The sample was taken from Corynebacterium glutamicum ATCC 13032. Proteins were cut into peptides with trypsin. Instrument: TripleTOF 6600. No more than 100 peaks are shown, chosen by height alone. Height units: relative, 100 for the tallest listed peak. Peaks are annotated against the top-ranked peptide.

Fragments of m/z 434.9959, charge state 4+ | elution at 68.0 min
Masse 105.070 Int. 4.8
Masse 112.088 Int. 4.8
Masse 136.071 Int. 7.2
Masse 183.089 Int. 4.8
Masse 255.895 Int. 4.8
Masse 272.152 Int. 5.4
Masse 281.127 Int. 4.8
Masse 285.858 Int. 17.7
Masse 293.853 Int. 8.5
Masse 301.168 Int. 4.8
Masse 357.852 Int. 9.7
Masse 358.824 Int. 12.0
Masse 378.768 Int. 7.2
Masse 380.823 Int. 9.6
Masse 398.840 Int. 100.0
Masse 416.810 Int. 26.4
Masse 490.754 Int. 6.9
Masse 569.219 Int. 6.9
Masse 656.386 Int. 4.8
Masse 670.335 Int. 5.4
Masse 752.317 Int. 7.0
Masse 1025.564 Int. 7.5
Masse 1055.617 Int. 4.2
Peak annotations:
272.152,y4++
656.386,y5 +L
112.088,immonium R-NH3
Peptide candidates:
  GINPSDVTVVVLDRPR | possible, 60%
  something else | possible, 40%